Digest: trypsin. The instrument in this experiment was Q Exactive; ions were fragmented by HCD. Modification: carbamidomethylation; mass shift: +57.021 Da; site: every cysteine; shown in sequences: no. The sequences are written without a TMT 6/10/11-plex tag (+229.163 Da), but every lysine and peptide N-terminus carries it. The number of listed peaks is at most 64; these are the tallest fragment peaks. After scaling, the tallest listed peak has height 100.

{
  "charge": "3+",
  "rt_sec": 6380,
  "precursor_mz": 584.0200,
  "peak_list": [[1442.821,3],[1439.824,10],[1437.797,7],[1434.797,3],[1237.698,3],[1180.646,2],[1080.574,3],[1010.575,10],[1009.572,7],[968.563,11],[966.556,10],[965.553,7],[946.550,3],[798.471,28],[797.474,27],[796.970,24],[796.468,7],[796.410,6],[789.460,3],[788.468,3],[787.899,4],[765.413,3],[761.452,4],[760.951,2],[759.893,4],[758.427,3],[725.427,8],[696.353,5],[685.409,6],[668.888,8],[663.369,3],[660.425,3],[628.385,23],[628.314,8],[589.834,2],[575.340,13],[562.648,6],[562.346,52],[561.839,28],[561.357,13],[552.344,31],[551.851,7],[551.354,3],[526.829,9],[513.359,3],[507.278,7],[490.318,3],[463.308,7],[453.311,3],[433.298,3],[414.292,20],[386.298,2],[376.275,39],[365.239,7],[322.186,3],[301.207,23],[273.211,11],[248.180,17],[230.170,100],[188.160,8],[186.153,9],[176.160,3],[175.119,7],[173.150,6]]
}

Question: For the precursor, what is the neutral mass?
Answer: The calculation (m/z − 1.00728) × 3 returns 1749.038 Da.

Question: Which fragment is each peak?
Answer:
376.275: y1
453.311: y4 2+
561.839: y6 2+
1237.698: y7
668.888: y8 2+
725.427: y9 2+
301.207: b1
414.292: b2
513.359: b3
628.385: b4
685.409: b5
273.211: a1
386.298: a2
230.170: intact tag

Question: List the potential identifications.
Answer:
  ALVDGCATKK | high

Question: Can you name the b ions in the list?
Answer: b1, b2, b3, b4 and b5.

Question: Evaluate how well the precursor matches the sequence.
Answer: Using the theoretical m/z of 584.0215, one obtains an error of -2.6 ppm.